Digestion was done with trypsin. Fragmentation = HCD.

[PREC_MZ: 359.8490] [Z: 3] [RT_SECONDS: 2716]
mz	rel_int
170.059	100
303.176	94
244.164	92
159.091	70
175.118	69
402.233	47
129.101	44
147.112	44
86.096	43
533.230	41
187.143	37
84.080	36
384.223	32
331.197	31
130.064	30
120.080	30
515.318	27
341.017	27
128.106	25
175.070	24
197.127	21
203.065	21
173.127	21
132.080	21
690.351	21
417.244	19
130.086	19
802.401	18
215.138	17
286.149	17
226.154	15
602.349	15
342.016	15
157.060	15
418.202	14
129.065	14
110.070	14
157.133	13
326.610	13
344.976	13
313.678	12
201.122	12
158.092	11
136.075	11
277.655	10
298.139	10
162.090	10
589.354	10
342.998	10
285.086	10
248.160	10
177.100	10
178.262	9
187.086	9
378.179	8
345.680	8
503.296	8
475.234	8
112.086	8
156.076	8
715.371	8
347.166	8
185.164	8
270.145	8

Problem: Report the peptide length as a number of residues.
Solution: Residues: 10.

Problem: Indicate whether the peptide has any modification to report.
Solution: No, there is none to report.

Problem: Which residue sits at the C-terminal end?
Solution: The residue is lysine (K).

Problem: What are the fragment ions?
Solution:
* 147.112 = y1+ +K
* 244.164 = y2+ +P
* 715.371 = y6+
* 802.401 = y7+ +S
* 475.234 = y8++ +F
* 129.065 = b2+ +AG
* 129.101 = y1-H2O+
* 130.086 = y1-NH3+
* 226.154 = y2-H2O+
* 84.080 = imm(K-NH3)
* 112.086 = imm(R-NH3)
* 120.080 = imm(F)

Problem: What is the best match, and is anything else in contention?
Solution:
  AGFSGEERPK 99%

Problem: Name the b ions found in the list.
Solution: b2.

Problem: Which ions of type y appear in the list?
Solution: y1, y2, y6, y7 and y8.